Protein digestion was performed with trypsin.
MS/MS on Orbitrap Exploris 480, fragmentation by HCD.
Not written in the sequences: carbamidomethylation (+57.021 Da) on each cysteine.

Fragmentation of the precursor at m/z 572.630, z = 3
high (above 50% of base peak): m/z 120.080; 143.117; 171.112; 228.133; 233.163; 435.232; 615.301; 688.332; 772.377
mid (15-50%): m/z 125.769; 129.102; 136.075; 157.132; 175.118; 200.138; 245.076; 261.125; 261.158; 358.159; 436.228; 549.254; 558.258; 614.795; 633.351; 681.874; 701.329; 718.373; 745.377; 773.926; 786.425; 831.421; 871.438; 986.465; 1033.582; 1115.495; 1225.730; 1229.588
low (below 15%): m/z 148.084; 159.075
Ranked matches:
  GGILFLEDVAEHPYR | confident
Calculated monoisotopic mass: 1714.8679 Da; Measured neutral mass: 1714.868 Da; Residues whose order the peaks leave open: G1-I3, E11-H12, P13-Y14
Peak annotations:
120.080: imm F
136.075: imm Y
143.117: int. GI-28
171.112: int. GI
175.118: y1
200.138: a3
228.133: b3
233.163: int. LF-28
245.076: int. ED
261.158: int. LF
358.159: int. LED
435.232: y3
436.228: y7^2
549.254: y9-18^2
558.258: y9^2
614.795: y10^2
615.301: y10^2 iso1
688.332: y11^2
701.329: y5
772.377: y6
871.438: y7
986.465: y8
1115.495: y9